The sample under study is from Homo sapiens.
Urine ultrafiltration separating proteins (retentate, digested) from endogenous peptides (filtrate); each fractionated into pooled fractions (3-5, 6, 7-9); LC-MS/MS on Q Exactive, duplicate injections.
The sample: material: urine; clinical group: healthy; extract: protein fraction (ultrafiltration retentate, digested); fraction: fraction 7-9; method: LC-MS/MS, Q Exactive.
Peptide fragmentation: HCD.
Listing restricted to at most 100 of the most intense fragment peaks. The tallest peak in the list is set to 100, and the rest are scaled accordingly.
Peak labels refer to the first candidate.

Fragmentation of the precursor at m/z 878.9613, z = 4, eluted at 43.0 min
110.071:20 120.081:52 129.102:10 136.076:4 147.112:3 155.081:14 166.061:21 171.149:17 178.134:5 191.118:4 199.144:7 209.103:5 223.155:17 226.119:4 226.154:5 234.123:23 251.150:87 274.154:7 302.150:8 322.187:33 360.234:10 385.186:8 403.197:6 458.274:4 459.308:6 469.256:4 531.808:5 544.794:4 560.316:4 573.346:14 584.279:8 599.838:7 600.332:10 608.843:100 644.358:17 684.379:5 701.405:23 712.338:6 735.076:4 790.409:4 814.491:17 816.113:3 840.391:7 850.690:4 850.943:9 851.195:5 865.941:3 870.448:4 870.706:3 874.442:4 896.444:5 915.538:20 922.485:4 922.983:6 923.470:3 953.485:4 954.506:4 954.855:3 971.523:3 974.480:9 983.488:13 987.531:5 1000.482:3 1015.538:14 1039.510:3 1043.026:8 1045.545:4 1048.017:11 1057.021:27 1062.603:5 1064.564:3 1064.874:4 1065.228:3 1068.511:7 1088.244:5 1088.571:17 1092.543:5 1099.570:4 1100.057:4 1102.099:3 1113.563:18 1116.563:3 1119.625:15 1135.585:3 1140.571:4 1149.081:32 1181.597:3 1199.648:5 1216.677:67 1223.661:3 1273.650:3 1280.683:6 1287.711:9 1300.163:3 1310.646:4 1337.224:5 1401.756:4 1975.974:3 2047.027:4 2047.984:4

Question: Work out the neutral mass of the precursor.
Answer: Neutral mass = 4 × (m/z − 1.00728) = 3511.816 Da.

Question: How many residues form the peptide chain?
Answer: The peptide is 31 residues long.

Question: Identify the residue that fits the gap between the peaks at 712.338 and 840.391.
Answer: The gap is 128.053, which matches glutamine (Q), residue mass 128.059.

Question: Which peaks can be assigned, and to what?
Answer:
110.071  imm H
120.081  imm F
129.102  y1-H2O
147.112  y1
155.081  int(PG)
209.103  int(HA)
223.155  a2
226.119  int(APG)
251.150  b2
302.150  int(PGF)
322.187  b3
360.234  y3
403.197  int(PGFT)
458.274  y8^2
459.308  y4
469.256  b4
531.808  y9^2
560.316  y10^2
573.346  y5
584.279  b5
599.838  y11-H2O^2
600.332  y11-NH3^2
608.843  y11^2
644.358  y12^2
684.379  y6-NH3
701.405  y6
712.338  b6
735.076  y20^3
790.409  b13^2
814.491  y7
840.391  b7
850.690  y30^4
850.943  y30^4 iso1
851.195  y30^4 iso2
896.444  b15^2
915.538  y8
953.485  b8
974.480  b17-H2O^2
983.488  b17^2
1015.538  y27^3
1045.545  y19^2
1048.017  b18-H2O^2
1057.021  b18^2
1062.603  y9
1064.564  y28^3
1068.511  b9
1088.244  y29^3
1088.571  y29^3 iso1
1102.099  y20^2
1113.563  b19^2
1119.625  y10
1140.571  b20-NH3^2
1149.081  b20^2
1181.597  b10
1199.648  y11-NH3
1216.677  y11
1280.683  y23^2
1287.711  y12
1310.646  b11
1337.224  y24^2

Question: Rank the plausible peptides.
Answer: LHAFDQQLDLELRPDSSFLAPGFTLQNVGRK
Chance of being right: 99%
Lower-ranked matches: n/a